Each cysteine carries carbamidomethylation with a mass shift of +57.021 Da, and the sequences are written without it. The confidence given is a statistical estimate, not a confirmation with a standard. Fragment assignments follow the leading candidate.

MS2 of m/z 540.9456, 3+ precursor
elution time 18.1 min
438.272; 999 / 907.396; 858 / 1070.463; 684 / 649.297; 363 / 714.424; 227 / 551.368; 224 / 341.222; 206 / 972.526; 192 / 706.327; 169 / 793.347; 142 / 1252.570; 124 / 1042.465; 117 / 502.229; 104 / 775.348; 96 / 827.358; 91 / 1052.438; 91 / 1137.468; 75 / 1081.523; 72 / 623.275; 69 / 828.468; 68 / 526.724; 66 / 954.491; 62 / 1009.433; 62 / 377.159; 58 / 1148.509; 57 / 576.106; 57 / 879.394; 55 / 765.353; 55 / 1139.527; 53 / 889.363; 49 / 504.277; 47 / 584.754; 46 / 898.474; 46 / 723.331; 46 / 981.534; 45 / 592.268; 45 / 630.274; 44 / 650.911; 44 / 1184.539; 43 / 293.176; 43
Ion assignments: 341.222 -> y3, 438.272 -> y4, 551.368 -> y5, 714.424 -> y6, 828.468 -> y7, 972.526 -> y9, 502.229 -> b4, 649.297 -> b5, 706.327 -> b6, 793.347 -> b7, 907.396 -> b8, 1070.463 -> b9, 592.268 -> b10^2, 898.474 -> y8-NH3, 775.348 -> b7-H2O, 1052.438 -> b9-H2O, 526.724 -> b9-H2O^2, 765.353 -> a7, 1042.465 -> a9
Rank 1: REDTFGSNYIPPPK (confidence 90%)
PTMs: none; Elemental formula: C73H109N19O23; Precursor mass error: +12.7 ppm; Share of listed intensity explained: 79%; Backbone bonds with an ion: 8 of 13; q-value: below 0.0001; Precursor neutral mass: 1619.815 Da

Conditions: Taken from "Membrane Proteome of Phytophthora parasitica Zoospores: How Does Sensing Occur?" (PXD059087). Sample from Phytophthora nicotianae. Sample details: material: zoospore flagella membrane fraction; time: zoospore stage; medium: V8 liquid medium, then 2% water agar for 7 days, zoospores released in water; extract: membrane-enriched (Mem-PER), SDS-PAGE gel band in-gel tryptic digest. Digest: trypsin. Instrument of acquisition: timsTOF Pro.